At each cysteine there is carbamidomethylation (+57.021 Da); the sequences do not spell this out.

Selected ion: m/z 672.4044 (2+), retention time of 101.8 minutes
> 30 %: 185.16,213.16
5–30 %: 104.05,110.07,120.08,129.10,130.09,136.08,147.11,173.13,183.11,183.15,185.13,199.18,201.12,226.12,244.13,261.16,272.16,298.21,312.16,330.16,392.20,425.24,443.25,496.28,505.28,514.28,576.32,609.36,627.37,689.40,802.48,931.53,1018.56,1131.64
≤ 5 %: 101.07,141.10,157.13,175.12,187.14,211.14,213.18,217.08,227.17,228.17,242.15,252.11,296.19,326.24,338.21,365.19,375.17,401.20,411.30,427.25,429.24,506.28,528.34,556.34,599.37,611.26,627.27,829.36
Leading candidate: LVLSELLAIMNK
Chance of being right: 99%
Mods: none
Error: +3.6 ppm
Species: Homo sapiens
Precursor neutral mass: 1342.794 Da
Residues the ladder does not order: L1-V2
Fragment assignments:
ion	m/z
y1	147.11
y2	261.16
y3	392.20
y4	505.28
y5	576.32
y6	689.40
y7	802.48
y8	931.53
y9	1018.56
y10	1131.64
b2	213.16
b3	326.24
y1-18	129.10
y1-17	130.09
y2-17	244.13
y3-17	375.17
a2	185.16
int. LA-28	157.13
int. LS-28	173.13
int. LS-18	183.11
int. LA	185.13
int. LL-28	199.18
int. LS	201.12
int. SE	217.08
int. LL	227.17
int. LLA	298.21
int. LSE-18	312.16
int. LSE	330.16
int. LLAI	411.30
int. LSEL	443.25
imm M	104.05

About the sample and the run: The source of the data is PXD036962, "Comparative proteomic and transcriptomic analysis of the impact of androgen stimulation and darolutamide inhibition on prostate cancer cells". The sample was obtained from Homo sapiens. Recorded for this sample: strain: VCaP; material: prostate cancer cell line. Protein cleavage by trypsin. Peptides were fragmented with HCD and the spectra were recorded on Q Exactive Plus.